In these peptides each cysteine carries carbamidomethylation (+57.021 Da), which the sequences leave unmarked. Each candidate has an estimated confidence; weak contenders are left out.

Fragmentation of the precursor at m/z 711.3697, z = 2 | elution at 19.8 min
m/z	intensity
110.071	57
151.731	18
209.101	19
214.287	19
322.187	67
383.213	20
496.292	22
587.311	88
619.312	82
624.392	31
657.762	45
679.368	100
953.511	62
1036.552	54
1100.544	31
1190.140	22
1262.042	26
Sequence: LAHM(ox)VDDKLHAR, 99%
Formula: C60H100N20O18S | Calculated monoisotopic mass: 1420.7245 Da | Precursor mass error: +0.2 ppm | Bond coverage: 6 of 11 | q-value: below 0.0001 | Source protein: DNA-directed RNA polymerase subunit beta (rpoB, A0ABM5M3Q1) | Organism: Bacillus atrophaeus | Residues whose order the peaks leave open: L1-A2, V5-D7, H10-R12
Peak labels: 679.368 is p-CH4SO^2 | 587.311 is y10-CH4SO^2 | 619.312 is y10^2 | 322.187 is b3 | 953.511 is y8 | 110.071 is immonium H | 1036.552 is y9-CH4SO | 624.392 is y5 | 1100.544 is y9 | 496.292 is y4 | 383.213 is y3 | 209.101 is AH internal

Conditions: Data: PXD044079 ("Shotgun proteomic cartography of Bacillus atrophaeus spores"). Material from Bacillus atrophaeus ATCC 9372 was analysed. Conditions of this sample: strain: ATCC 9372; material: spores; extract: SDS-PAGE single band, trypsin digest. For digestion, trypsin was used. What were the spectra measured on? Q Exactive HF.